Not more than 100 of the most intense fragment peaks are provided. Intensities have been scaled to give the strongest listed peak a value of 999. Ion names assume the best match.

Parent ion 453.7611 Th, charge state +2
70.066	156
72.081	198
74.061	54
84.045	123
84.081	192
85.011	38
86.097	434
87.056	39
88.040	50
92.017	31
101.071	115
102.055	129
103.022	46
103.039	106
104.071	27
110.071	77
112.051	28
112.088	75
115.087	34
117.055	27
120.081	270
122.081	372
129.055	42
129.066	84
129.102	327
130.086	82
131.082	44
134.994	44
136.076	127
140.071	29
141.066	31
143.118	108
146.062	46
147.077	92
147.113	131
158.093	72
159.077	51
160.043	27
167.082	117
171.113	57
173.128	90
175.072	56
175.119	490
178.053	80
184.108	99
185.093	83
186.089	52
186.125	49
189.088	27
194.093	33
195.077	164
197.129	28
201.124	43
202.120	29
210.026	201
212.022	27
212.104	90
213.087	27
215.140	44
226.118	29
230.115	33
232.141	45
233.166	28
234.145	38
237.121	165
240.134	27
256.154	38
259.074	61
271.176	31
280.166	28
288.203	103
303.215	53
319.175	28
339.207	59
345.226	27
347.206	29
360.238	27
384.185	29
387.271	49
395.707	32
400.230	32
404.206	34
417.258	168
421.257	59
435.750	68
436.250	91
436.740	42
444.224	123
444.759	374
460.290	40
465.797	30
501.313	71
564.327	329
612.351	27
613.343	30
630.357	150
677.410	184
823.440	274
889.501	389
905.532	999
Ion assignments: y1 (175.119), y2 (303.215), y3 (417.258), y4 (564.327), y5 (677.410), y5^2 (339.207), b2 (230.115), y1-NH3 (158.093), y3-NH3 (400.230), b2-H2O (212.104), b2-NH3 (213.087), a1 (101.071), a2 (202.120), parent-H2O^2 (444.759), imm T (74.061), imm Q-NH3 (84.045), imm K-NH3 (84.081), imm L/I (86.097), imm N (87.056), imm R-NH3 (112.088), imm F (120.081)
Proposed sequence: QTLFNKR
Certainty: strong
Also possible: none in contention
Modified residues: none
Elemental formula: C40H67N13O11
Monoisotopic mass: 905.5083 Da
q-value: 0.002

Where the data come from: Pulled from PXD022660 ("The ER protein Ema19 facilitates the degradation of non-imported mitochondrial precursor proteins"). The study's record names Chlamydomonas reinhardtii and Saccharomyces cerevisiae. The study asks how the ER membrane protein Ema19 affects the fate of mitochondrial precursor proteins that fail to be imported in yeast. Sample conditions: material: cell lysate; medium: full medium with 2% glucose; extract: GFP-Trap co-immunoprecipitation, on-bead tryptic digest. The proteins underwent trypsin digestion. Which instrument? Q Exactive HF. Fragments with a clear isotope pattern were recalculated as singly charged ions.